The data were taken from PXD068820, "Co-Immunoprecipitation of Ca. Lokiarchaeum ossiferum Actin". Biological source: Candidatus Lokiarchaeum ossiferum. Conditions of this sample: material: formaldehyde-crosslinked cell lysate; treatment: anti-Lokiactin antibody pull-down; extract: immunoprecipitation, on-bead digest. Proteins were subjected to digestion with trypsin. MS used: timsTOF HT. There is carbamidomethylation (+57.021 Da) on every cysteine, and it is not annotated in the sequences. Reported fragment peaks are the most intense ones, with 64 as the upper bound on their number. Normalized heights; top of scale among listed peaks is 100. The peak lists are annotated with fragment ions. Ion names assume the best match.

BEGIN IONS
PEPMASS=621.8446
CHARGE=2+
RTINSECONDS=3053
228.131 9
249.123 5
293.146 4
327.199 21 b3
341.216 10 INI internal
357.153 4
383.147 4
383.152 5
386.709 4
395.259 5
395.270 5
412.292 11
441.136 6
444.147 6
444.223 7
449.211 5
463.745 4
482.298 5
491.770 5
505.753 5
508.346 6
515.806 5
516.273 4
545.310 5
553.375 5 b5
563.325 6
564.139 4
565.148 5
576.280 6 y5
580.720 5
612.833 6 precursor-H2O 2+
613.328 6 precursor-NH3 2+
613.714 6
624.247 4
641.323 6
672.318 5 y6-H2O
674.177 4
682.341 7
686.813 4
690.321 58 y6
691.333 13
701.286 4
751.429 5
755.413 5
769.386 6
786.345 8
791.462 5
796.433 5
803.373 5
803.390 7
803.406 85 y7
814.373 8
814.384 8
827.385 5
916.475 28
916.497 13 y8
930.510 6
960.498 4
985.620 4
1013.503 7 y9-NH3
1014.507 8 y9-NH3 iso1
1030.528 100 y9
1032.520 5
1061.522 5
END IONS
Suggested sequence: VINILNEWGGK
P(correct): 99%
Modified residues: none | Calculated mass: 1241.6768 Da | Mass error: -1.7 ppm | Matched intensity: 51% | Neutral mass: 1241.675 Da